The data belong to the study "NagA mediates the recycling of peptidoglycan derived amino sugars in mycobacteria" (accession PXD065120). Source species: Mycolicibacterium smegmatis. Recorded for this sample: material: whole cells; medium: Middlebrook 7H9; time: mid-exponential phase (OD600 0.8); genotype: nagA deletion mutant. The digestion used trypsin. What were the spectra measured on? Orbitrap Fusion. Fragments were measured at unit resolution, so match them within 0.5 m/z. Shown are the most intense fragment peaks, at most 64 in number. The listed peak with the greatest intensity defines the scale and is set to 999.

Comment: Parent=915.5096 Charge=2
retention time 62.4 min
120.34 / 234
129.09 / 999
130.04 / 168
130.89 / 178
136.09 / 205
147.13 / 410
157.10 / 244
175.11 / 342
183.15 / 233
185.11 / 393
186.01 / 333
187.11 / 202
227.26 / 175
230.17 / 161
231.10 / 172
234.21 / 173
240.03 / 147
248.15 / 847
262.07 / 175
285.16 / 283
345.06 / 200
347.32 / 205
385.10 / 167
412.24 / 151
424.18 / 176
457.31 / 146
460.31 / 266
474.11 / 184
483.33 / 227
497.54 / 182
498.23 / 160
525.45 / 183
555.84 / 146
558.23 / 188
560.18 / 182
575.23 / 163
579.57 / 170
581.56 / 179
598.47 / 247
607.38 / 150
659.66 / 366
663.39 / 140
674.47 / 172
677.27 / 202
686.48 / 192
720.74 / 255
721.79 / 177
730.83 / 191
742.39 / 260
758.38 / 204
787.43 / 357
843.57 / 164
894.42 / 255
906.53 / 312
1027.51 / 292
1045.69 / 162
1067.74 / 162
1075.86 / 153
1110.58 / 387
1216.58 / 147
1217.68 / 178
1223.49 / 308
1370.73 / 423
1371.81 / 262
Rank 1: AIANSGVPREDIFLVTK
Posterior probability: 99%
Mods: none | Molecular formula: C82H136N22O25 | Calculated monoisotopic mass: 1829.0047 Da | Bond coverage: 10 of 16 | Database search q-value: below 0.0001 | Protein match: Aldo-keto reductase MSMEG_2408/MSMEI_2347 (MSMEG_2408, A0QV10) | Location: 58-74 | Precursor neutral mass: 1829.005 Da
Marked peaks:
  147.13 y1
  248.15 y2
  347.32 y3
  460.31 y4
  607.38 y5
  1217.68 y10
  730.83 y13^2
  185.11 b2
  457.31 b5
  1110.58 b11
  555.84 b11^2
  1370.73 b13
  742.39 b14^2
  129.09 y1-H2O
  230.17 y2-H2O
  231.10 y2-NH3
  157.10 a2
  906.53 precursor-H2O^2
  1371.81 b13 iso1